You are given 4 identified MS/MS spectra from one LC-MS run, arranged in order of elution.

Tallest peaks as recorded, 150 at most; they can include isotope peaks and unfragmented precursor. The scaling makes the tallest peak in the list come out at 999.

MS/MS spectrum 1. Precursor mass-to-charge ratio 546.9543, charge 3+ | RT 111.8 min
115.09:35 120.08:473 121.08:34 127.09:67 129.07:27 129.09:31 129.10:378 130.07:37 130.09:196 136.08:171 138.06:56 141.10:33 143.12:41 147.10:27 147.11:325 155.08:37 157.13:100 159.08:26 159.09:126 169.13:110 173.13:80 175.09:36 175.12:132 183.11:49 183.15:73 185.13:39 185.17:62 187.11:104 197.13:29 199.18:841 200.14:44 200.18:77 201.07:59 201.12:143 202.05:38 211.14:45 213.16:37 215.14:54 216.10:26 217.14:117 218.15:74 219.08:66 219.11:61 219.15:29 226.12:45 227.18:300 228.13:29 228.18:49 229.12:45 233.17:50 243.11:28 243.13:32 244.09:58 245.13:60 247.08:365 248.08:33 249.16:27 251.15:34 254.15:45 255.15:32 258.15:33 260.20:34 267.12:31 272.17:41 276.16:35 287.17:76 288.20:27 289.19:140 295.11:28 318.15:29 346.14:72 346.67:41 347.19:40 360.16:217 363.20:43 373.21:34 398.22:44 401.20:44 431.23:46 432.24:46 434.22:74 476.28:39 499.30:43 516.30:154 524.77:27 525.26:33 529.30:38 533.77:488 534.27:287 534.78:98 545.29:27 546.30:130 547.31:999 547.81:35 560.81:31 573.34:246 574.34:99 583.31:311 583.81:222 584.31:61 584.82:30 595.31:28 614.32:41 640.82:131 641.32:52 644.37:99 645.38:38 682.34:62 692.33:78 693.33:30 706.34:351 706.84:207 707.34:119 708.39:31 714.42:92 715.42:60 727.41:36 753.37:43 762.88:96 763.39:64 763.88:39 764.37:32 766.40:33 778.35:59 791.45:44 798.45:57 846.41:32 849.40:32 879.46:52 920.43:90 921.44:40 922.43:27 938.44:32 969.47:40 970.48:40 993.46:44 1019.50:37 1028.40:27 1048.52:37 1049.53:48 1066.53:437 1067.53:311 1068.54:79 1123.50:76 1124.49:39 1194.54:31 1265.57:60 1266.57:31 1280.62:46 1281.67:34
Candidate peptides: {"ILMDVPFDRFDAAK as its M+1 isotope": "99%"}
Theoretical neutral mass: 1636.8283 Da
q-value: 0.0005
Measured neutral mass: 1637.841 Da (M+1 peak)
Residues whose order the peaks leave open: F7-D11
Matched peaks:
- y(1), 147.11
- y(2), 218.15
- y(3), 289.19
- y(8), 969.47
- y(9), 1066.53
- y(9)^2+, 533.77
- y(10)^2+, 583.31
- y(11), 1280.62
- y(11)^2+, 640.82
- y(12)^2+, 706.34
- y(13)^2+, 762.88
- b(2), 227.18
- y(1)-H2O, 129.10
- y(1)-NH3, 130.09
- y(2)-H2O, 200.14
- y(2)-NH3, 201.12
- y(9)-H2O, 1048.52
- y(9)-H2O^2+, 524.77
- y(9)-NH3^2+, 525.26
- a(2), 199.18
- internal-VP-CO, 169.13
- internal-VP, 197.13
- internal-LM-CO, 217.14
- internal-MD-CO, 219.08
- internal-LM, 245.13
- internal-MD, 247.08
- internal-MDV, 346.14
- internal-LMD, 360.16
- internal-PFDRFD, 778.35
- imm(F), 120.08
- imm(F) 13C, 121.08
- a(2) 13C, 200.18
- b(2) 13C, 228.18
- internal-MD 13C, 248.08
- y(9)^2+ 13C, 534.27
- y(9)^2+ 13C2, 534.78
- y(10)^2+ 13C, 583.81
- y(10)^2+ 13C2, 584.31
- y(11)^2+ 13C, 641.32
- y(12)^2+ 13C, 706.84
- y(12)^2+ 13C2, 707.34
- y(8) 13C, 970.48
- y(9)-H2O 13C, 1049.53
- y(9) 13C, 1067.53
- y(9) 13C2, 1068.54

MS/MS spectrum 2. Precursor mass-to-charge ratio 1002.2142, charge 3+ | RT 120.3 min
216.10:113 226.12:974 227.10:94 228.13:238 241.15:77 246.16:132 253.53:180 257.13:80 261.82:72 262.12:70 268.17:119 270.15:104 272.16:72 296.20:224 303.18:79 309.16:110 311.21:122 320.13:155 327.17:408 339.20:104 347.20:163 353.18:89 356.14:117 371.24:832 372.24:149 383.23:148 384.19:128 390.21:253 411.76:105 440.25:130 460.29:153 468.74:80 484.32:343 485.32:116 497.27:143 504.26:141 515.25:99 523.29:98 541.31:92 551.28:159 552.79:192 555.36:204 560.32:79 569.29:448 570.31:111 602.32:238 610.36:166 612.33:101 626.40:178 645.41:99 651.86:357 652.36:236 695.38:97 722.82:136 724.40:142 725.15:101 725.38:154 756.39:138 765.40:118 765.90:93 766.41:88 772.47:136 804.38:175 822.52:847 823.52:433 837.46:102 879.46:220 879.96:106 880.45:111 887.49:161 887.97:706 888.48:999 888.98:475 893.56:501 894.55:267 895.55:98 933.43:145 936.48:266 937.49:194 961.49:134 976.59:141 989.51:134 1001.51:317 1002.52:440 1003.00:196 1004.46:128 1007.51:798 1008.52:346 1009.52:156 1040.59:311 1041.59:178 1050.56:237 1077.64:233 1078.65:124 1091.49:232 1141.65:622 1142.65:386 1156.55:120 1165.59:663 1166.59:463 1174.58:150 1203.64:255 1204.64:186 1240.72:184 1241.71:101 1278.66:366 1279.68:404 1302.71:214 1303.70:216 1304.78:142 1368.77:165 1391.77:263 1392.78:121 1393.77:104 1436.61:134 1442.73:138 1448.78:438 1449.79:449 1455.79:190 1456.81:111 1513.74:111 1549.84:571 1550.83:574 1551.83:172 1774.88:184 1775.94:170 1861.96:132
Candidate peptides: {"PAGLTEPAGAAAPVVSSASGAVTM(ox)APVAALPVR as its M+2 isotope": "99%"}
Theoretical neutral mass: 3001.5907 Da
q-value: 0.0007
Measured neutral mass: 3003.621 Da (M+2 peak)
Residues whose order the peaks leave open: P1-G3, P7-A11, P13-V14, S16-A18, G20-A21, P26-V27, P31-R33
Matched peaks:
- y(3), 371.24
- y(4), 484.32
- y(5), 555.36
- y(6), 626.40
- y(8), 822.52
- y(8)^2+, 411.76
- y(9), 893.56
- y(10), 1040.59
- y(11), 1141.65
- y(12), 1240.72
- y(14), 1368.77
- y(15), 1455.79
- b(3), 226.12
- b(4), 339.20
- b(5), 440.25
- b(6), 569.29
- b(11), 936.48
- b(12), 1007.51
- b(14), 1203.64
- b(15), 1302.71
- b(22), 1861.96
- y(10)-CH4SO, 976.59
- y(11)-CH4SO, 1077.64
- b(6)-H2O, 551.28
- b(12)-H2O, 989.51
- a(4), 311.21
- internal-ASG, 216.10
- internal-GAV, 228.13
- internal-APV, 268.17
- internal-GLT, 272.16
- internal-PVV, 296.20
- internal-TM(ox)A, 320.13
- internal-PVVS, 383.23
- y(3) 13C, 372.24
- y(9) 13C, 894.55
- y(9) 13C2, 895.55
- b(11) 13C, 937.49
- b(12) 13C, 1008.52
- b(12) 13C2, 1009.52
- y(10) 13C, 1041.59
- y(11)-CH4SO 13C, 1078.65
- y(11) 13C, 1142.65
- b(14) 13C, 1204.64
- y(12) 13C, 1241.71
- b(15) 13C, 1303.70

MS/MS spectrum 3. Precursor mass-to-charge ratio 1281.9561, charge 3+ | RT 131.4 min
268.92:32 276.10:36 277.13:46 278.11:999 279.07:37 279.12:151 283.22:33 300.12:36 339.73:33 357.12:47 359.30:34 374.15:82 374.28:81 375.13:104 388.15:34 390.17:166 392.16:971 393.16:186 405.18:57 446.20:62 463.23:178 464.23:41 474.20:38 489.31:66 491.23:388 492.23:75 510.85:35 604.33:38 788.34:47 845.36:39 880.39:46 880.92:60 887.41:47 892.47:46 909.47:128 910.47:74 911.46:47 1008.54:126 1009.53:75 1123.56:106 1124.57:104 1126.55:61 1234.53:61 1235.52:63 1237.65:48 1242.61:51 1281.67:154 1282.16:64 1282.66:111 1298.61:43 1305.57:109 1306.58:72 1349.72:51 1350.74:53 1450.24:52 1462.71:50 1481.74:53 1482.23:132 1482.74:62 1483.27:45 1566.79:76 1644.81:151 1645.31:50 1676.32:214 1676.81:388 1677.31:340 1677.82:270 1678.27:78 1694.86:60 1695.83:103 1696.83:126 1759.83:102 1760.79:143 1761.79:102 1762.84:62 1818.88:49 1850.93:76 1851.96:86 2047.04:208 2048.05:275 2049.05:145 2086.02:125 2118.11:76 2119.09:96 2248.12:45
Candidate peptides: {"NYNVPYEPDSVVM(ox)AEAPVGVETDLIDVGFTDDVKK as its M+2 isotope": "90%"}
Theoretical neutral mass: 3840.8292 Da
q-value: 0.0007
Measured neutral mass: 3842.846 Da (M+2 peak)
Residues whose order the peaks leave open: N1-Y2, P5-E7, P8-E15, P17-V18, G19-V20, E21-D23, G28-T30, V33-K35
Matched peaks:
- y(3), 374.28
- y(4), 489.31
- y(5), 604.33
- y(8), 909.47
- y(9), 1008.54
- y(10), 1123.56
- y(12), 1349.72
- y(15), 1694.86
- y(17), 1850.93
- y(19), 2047.04
- y(20), 2118.11
- y(28)^2+, 1481.74
- y(31)^2+, 1676.32
- b(2), 278.11
- b(3), 392.16
- b(4), 491.23
- b(7), 880.39
- b(3)-H2O, 374.15
- b(3)-NH3, 375.13
- b(4)-NH3, 474.20
- a(4), 463.23
- internal-PDS, 300.12
- internal-PYE, 390.17
- b(2) 13C, 279.12
- b(3) 13C, 393.16
- a(4) 13C, 464.23
- b(4) 13C, 492.23
- y(8) 13C, 910.47
- y(9) 13C, 1009.53
- y(10) 13C, 1124.57
- y(28)^2+ 13C, 1482.23
- y(28)^2+ 13C2, 1482.74
- y(31)^2+ 13C, 1676.81
- y(31)^2+ 13C2, 1677.31
- y(31)^2+ 13C3, 1677.82
- y(19) 13C, 2048.05
- y(19) 13C2, 2049.05
- y(20) 13C, 2119.09

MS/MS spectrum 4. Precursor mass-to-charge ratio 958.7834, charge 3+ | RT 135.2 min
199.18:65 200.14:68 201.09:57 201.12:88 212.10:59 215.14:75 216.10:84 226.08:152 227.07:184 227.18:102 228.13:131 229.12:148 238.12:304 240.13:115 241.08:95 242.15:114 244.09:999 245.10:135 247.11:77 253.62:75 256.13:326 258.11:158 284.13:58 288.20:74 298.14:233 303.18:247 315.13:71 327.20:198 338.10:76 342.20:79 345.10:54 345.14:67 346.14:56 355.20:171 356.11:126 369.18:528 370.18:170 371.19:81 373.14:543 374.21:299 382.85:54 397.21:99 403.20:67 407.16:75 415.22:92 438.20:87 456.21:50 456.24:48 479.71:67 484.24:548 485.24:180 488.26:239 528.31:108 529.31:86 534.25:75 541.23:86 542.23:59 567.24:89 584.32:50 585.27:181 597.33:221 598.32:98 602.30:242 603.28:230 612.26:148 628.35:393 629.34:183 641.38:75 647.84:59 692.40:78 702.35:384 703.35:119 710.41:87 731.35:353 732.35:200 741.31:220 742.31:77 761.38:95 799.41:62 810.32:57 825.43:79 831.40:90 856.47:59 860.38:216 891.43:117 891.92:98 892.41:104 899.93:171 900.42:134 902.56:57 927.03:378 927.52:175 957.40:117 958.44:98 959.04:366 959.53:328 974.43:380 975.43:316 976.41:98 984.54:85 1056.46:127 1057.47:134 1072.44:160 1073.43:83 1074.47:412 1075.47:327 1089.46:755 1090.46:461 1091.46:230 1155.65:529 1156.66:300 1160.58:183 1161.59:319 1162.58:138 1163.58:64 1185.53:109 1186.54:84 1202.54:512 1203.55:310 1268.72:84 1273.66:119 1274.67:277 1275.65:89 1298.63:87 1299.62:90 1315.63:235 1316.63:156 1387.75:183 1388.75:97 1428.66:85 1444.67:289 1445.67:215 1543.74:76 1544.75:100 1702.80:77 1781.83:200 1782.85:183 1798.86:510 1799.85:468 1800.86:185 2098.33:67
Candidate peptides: {"DQEPAAESFVPSAVELLDNEENNAQR as its M+2 isotope": "99%"}
Theoretical neutral mass: 2871.3159 Da
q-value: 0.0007
Measured neutral mass: 2873.328 Da (M+2 peak)
Residues whose order the peaks leave open: D1-Q2, P4-A5, S8-V10, P11-A13, Q25-R26
Matched peaks:
- y(2), 303.18
- y(3), 374.21
- y(4), 488.26
- y(5), 602.30
- y(6), 731.35
- y(7), 860.38
- y(8), 974.43
- y(9), 1089.46
- y(10), 1202.54
- y(11), 1315.63
- y(12), 1444.67
- y(13), 1543.74
- y(16), 1798.86
- y(16)^2+, 899.93
- b(2), 244.09
- b(3), 373.14
- b(5), 541.23
- b(6), 612.26
- b(7), 741.31
- b(10), 1074.47
- b(14), 1428.66
- y(5)-NH3, 585.27
- y(16)-NH3, 1781.83
- y(16)-NH3^2+, 891.43
- b(2)-H2O, 226.08
- b(2)-NH3, 227.07
- b(3)-NH3, 356.11
- b(8)-H2O, 810.32
- b(10)-H2O, 1056.46
- a(2), 216.10
- a(3), 345.14
- internal-LL-CO, 199.18
- internal-AE, 201.09
- internal-VE-CO, 201.12
- internal-LL, 227.18
- internal-VE, 229.12
- internal-PSA-H2O, 238.12
- internal-PAA, 240.13
- internal-PSA, 256.13
- internal-QE, 258.11
- internal-EPA, 298.14
- internal-VEL, 342.20
- internal-VPSA, 355.20
- internal-EPAA, 369.18
- internal-PAAES, 456.21
- internal-PSAVE, 484.24
- internal-PSAVEL, 597.33
- b(2) 13C, 245.10
- internal-EPAA 13C, 370.18
- internal-PSAVE 13C, 485.24
- b(5) 13C, 542.23
- y(6) 13C, 732.35
- b(7) 13C, 742.31
- y(16)-NH3^2+ 13C, 891.92
- y(8) 13C, 975.43
- b(10)-H2O 13C, 1057.47
- b(10) 13C, 1075.47
- y(9) 13C, 1090.46
- y(9) 13C2, 1091.46
- y(11) 13C, 1316.63
- y(12) 13C, 1445.67
- y(13) 13C, 1544.75

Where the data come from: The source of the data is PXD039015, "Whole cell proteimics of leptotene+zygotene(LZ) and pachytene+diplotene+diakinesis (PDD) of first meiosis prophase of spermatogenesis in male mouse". The analysed material came from Mus musculus. Protease used: trypsin. Measured on Q Exactive Plus (HCD).